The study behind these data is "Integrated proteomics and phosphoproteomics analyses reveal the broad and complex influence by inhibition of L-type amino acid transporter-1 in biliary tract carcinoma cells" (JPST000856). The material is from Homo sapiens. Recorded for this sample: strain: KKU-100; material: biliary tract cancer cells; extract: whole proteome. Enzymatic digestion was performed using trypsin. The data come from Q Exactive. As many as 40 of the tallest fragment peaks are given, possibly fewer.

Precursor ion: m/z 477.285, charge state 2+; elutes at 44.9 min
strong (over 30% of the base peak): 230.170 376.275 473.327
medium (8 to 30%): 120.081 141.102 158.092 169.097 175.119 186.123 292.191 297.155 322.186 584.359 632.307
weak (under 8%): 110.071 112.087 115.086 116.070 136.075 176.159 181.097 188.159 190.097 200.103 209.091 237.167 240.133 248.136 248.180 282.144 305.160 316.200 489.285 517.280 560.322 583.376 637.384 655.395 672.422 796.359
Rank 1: (ac)-AAPAQPK(tmt)
Conf.: 98%
Molecular formula: C40[13C]4H73N10[15N]O12 | Backbone bonds with an ion: 3 of 6 | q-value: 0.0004 | From protein: RNA helicase aquarius (AQR, O60306) | Taxon: Homo sapiens | Neutral mass: 952.555 Da | Order taken from the database: A1-P3, A4-Q5
Peak identities:
y1: 376.275
y2: 473.327
y4: 672.422
b3: 282.144
y3-H2O: 583.376
y3-NH3: 584.359
y4-NH3: 655.395
internal-APA: 240.133
internal-PAQ: 297.155
tag ion: 230.170